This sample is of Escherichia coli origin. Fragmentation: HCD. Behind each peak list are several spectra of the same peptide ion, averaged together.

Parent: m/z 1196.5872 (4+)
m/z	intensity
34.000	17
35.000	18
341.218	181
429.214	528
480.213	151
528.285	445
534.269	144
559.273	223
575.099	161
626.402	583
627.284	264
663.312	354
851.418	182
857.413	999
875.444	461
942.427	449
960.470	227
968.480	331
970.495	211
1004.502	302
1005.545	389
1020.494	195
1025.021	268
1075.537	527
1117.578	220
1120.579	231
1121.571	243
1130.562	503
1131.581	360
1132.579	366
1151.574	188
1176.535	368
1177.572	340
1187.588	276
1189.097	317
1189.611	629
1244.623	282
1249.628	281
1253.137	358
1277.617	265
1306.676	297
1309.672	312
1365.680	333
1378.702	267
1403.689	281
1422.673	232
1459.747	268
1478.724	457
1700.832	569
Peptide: SDSIGVLC[+57.0215]SAVFWSQN[+0.9840]N[+0.9840]GLQLQNLTIENTLGDSVDAGNHPAVALR
Estimated confidence: 80%
Close rivals: SDSIGVLC[+57.0215]SAVFWSQNN[+0.9840]GLQLQN[+0.9840]LTIENTLGDSVDAGNHPAVALR (5%); another sequence or form (15%)
These differ only in where the modification sits.
Peak assignments for the leading candidate:
y23²⁺+i: 1189.611
y6: 626.402
y21²⁺: 1075.537
y15: 1478.724
y10: 1005.545
y24²⁺: 1253.137
y19²⁺: 968.480
y23²⁺: 1189.097
y25²⁺: 1309.672
y13: 1306.676
y24-NH3²⁺: 1244.623
y14-H2O: 1403.689
y20²⁺: 1025.021
y11+i: 1121.571
b13: 1422.673
y11: 1120.579
b6: 559.273